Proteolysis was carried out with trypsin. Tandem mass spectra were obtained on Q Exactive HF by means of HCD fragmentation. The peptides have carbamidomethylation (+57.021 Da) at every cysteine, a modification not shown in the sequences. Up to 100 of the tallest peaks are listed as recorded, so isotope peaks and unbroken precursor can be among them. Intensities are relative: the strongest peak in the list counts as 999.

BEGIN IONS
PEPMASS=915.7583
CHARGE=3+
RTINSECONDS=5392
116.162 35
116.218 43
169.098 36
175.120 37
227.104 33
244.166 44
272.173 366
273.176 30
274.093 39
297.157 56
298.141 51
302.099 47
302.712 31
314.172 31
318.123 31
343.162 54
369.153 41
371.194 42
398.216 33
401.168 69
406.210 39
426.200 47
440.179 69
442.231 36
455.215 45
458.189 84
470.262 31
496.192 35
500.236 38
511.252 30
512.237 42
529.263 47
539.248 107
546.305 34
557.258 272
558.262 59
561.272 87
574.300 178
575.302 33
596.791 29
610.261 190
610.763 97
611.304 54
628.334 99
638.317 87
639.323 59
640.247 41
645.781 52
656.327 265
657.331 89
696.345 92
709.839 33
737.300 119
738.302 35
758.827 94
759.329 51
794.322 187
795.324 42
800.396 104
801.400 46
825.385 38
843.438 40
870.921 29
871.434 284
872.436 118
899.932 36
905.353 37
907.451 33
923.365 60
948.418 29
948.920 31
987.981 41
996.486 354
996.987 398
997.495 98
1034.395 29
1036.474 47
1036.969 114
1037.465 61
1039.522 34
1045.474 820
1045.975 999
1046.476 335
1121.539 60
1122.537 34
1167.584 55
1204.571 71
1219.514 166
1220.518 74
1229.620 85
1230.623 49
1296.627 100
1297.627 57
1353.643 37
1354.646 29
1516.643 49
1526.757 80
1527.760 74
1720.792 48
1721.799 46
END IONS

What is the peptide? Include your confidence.
- GVADDVVPPGPGPAPEAPAQEGPGSGS[Phospho]PR (prob. 0.99)

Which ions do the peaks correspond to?
int PA 169.098 | y1 175.120 | int PE 227.104 | y2 272.173 | y2 13C 273.176 | int PAQ 297.157 | int APE 298.141 | int ADD 302.099 | int DVV 314.172 | b4 343.162 | y7++ 369.153 | y4-H3PO4 398.216 | int VADD 401.168 | int PPGPG 406.210 | int PAQE 426.200 | b5-H2O 440.179 | b5 458.189 | y4 496.192 | a6 529.263 | b6-H2O 539.248 | b6 557.258 | b6 13C 558.262 | y12-H3PO4++ 561.272 | y13-H3PO4++ 596.791 | y12++ 610.261 | y12++ 13C 610.763 | a7 628.334 | b7-H2O 638.317 | b7-H2O 13C 639.323 | y6 640.247 | y13++ 645.781 | b7 656.327 | b7 13C 657.331 | y8-H3PO4 696.345 | y15-H3PO4++ 709.839 | y7 737.300 | y7 13C 738.302 | y15++ 758.827 | y15++ 13C 759.329 | y8 794.322 | y8 13C 795.324 | y9-H3PO4 825.385 | y19-H3PO4++ 870.921 | y9-H2O 905.353 | b10 907.451 | y9 923.365 | y20++ 948.418 | y20++ 13C 948.920 | y22-H3PO4++ 996.486 | y22-H3PO4++ 13C 996.987 | y22-H3PO4++ 13C2 997.495 | y10-NH3 1034.395 | y22-H2O++ 1036.474 | y22-NH3++ 1036.969 | y22-NH3++ 13C 1037.465 | y22++ 1045.474 | y22++ 13C 1045.975 | y22++ 13C2 1046.476 | y12-H3PO4 1121.539 | y12-H3PO4 13C 1122.537 | y12 1219.514 | y12 13C 1220.518 | b14 1229.620 | b14 13C 1230.623 | y15 1516.643 | b17 1526.757 | b17 13C 1527.760